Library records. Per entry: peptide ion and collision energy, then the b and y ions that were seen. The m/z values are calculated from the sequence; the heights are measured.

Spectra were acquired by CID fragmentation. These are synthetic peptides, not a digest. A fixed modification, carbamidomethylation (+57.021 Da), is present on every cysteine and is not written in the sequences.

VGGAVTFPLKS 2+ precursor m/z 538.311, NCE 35
157.097	2	b(2)
214.119	7	b(3)
234.145	10	y(2)
285.156	28	b(4)
347.229	3	y(3)
384.224	34	b(5)
396.237	3	y(7)(2+)
431.755	1	y(8)(2+)
444.282	63	y(4)
460.266	5	y(9)(2+)
485.272	53	b(6)
488.777	5	y(10)(2+)
591.350	34	y(5)
632.340	32	b(7)
692.398	100	y(6)
729.393	3	b(8)
791.466	45	y(7)
842.477	43	b(9)
862.503	5	y(8)
919.525	19	y(9)
970.572	6	b(10)
976.546	18	y(10)

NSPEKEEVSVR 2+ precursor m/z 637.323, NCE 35
361.219	4	y(3)
423.738	4	y(7)(2+)
428.178	1	b(4)
460.288	7	y(4)
488.259	2	y(8)(2+)
536.785	100	y(9)(2+)
580.301	17	y(10)(2+)
589.330	12	y(5)
685.315	1	b(6)
718.373	14	y(6)
814.358	3	b(7)
846.468	9	y(7)
913.426	2	b(8)
975.511	2	y(8)
1072.563	11	y(9)
1099.527	2	b(10)

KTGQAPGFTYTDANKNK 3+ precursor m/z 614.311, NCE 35
195.129	1	y(3)(2+)
230.150	3	b(2)
243.637	5	b(5)(2+)
252.150	2	y(4)(2+)
261.156	3	y(2)
287.171	6	b(3)
345.182	2	y(6)(2+)
389.251	3	y(3)
394.208	1	b(8)(2+)
395.706	5	y(7)(2+)
415.230	2	b(4)
444.732	4	b(9)(2+)
477.238	9	y(8)(2+)
486.267	13	b(5)
503.294	8	y(4)
526.264	3	b(10)(2+)
527.762	10	y(9)(2+)
574.331	13	y(5)
576.788	4	b(11)(2+)
583.320	6	b(6)
601.296	3	y(10)(2+)
629.807	2	y(11)(2+)
634.301	2	b(12)(2+)
640.341	5	b(7)
669.820	10	b(13)(2+)
678.333	29	y(12)(2+)
689.358	17	y(6)
713.852	15	y(13)(2+)
726.841	2	b(14)(2+)
777.881	2	y(14)(2+)
787.410	12	b(8)
790.405	27	y(7)
806.392	41	y(15)(2+)
847.910	31	b(16)(2+)
856.916	100	y(16)(2+)
888.457	14	b(9)
953.469	13	y(8)
1051.521	4	b(10)
1054.516	6	y(9)
1267.595	1	b(12)
1355.659	4	y(12)

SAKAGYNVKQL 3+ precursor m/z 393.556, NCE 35
132.102	10	y(1)
159.076	10	b(2)
208.119	4	b(5)(2+)
244.166	7	y(4)(2+)
260.160	18	y(2)
287.171	4	b(3)
289.650	7	b(6)(2+)
301.187	18	y(5)(2+)
346.672	34	b(7)(2+)
358.208	3	b(4)
382.719	100	y(6)(2+)
388.255	18	y(3)
415.230	3	b(5)
446.748	4	y(8)(2+)
460.253	9	b(9)(2+)
487.324	33	y(4)
510.795	66	y(9)(2+)
524.283	64	b(10)(2+)
546.314	48	y(10)(2+)
578.293	18	b(6)
601.367	16	y(5)
692.336	24	b(7)
791.405	1	b(8)
919.500	9	b(9)

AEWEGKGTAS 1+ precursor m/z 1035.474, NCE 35
387.166	9	b(3)
463.251	9	y(5)
516.209	24	b(4)
520.273	33	y(6)
573.230	14	b(5)
649.315	10	y(7)
701.325	23	b(6)
758.347	28	b(7)
835.394	42	y(8)
859.394	48	b(8)
930.432	100	b(9)

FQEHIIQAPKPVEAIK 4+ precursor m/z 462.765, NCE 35
147.113	13	y(1)
230.642	4	y(4)(2+)
260.197	4	y(2)
262.169	9	y(7)(3+)
271.622	4	b(4)(2+)
276.134	20	b(2)
328.703	41	y(6)(2+)
331.234	9	y(3)
360.885	9	y(10)(3+)
384.706	9	b(6)(2+)
392.750	13	y(7)(2+)
398.221	11	b(10)(3+)
405.177	11	b(3)
430.572	22	b(11)(3+)
436.275	17	y(12)(3+)
441.276	39	y(8)(2+)
448.735	33	b(7)(2+)
476.795	20	y(9)(2+)
481.961	15	y(13)(3+)
484.253	11	b(8)(2+)
506.609	4	b(13)(3+)
524.975	100	y(14)(3+)
530.288	7	b(14)(3+)
532.780	35	b(9)(2+)
540.824	54	y(10)(2+)
542.236	46	b(4)
559.345	11	y(5)
567.982	33	b(15)(3+)
596.827	7	b(10)(2+)
597.366	52	y(11)(2+)
645.354	7	b(11)(2+)
653.908	26	y(12)(2+)
655.320	20	b(5)
656.398	30	y(6)
694.888	7	b(12)(2+)
722.438	7	y(13)(2+)
759.409	4	b(13)(2+)
768.404	7	b(6)
786.959	20	y(14)(2+)
794.928	20	b(14)(2+)
881.545	2	y(8)
896.462	2	b(7)
967.500	9	b(8)

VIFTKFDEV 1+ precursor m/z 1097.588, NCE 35
360.228	4	b(3)
461.276	15	b(4)
509.224	2	y(4)
589.371	17	b(5)
637.319	25	y(5)
736.439	58	b(6)
738.367	34	y(6)
851.466	74	b(7)
885.435	47	y(7)
980.509	100	b(8)
998.519	9	y(8)

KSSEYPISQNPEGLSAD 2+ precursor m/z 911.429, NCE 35
292.114	3	y(3)
405.198	2	y(4)
432.209	5	b(4)
462.219	6	y(5)
567.775	3	b(10)(2+)
591.262	2	y(6)
595.272	68	b(5)
680.823	2	b(12)(2+)
688.315	60	y(7)
692.325	3	b(6)
709.333	9	b(13)(2+)
765.875	57	b(14)(2+)
802.358	31	y(8)
805.409	77	b(7)
809.391	29	b(15)(2+)
844.910	38	b(16)(2+)
892.441	12	b(8)
930.416	5	y(9)
1017.448	49	y(10)
1020.500	40	b(9)
1130.532	3	y(11)
1134.543	64	b(10)
1227.585	100	y(12)
1231.595	2	b(11)
1360.638	19	b(12)
1390.649	13	y(13)
1417.659	7	b(13)
1519.691	1	y(14)
1530.743	20	b(14)
1606.723	2	y(15)

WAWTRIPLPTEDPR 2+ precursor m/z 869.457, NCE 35
272.172	29	y(2)
701.352	1	b(5)
714.342	1	y(6)
733.875	3	b(12)(2+)
740.899	1	y(12)(2+)
814.436	2	b(6)
827.426	2	y(7)
924.479	2	y(8)
1024.573	1	b(8)
1351.716	2	b(11)
1466.743	100	b(12)

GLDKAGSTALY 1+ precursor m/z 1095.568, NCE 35
414.235	4	b(4)
467.250	8	y(4)
485.272	15	b(5)
542.293	10	b(6)
611.304	6	y(6)
629.325	22	b(7)
682.341	3	y(7)
730.373	15	b(8)
801.410	30	b(9)
810.436	13	y(8)
914.494	100	b(10)
925.463	7	y(9)

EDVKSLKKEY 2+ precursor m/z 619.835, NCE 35
245.077	4	b(2)
344.145	4	b(3)
439.219	15	y(3)
448.266	5	y(7)(2+)
464.777	7	b(8)(2+)
497.800	100	y(8)(2+)
529.298	49	b(9)(2+)
555.314	9	y(9)(2+)
559.272	2	b(5)
567.314	7	y(4)
672.356	5	b(6)
680.398	5	y(5)
767.430	25	y(6)
800.451	7	b(7)
895.525	7	y(7)
928.546	9	b(8)

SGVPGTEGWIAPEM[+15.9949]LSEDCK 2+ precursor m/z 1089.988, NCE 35
628.294	3	b(7)
638.245	2	y(5)
871.394	4	b(9)
898.365	1	y(7)
968.427	100	y(17)(2+)
984.479	20	b(10)
1017.961	2	y(18)(2+)
1027.407	2	y(8)
1055.516	17	b(11)
1124.460	33	y(9)
1195.497	30	y(10)
1308.581	7	y(11)
1494.660	2	y(12)
1541.730	1	b(15)
1551.682	6	y(13)
1680.724	1	y(14)
1872.832	1	b(18)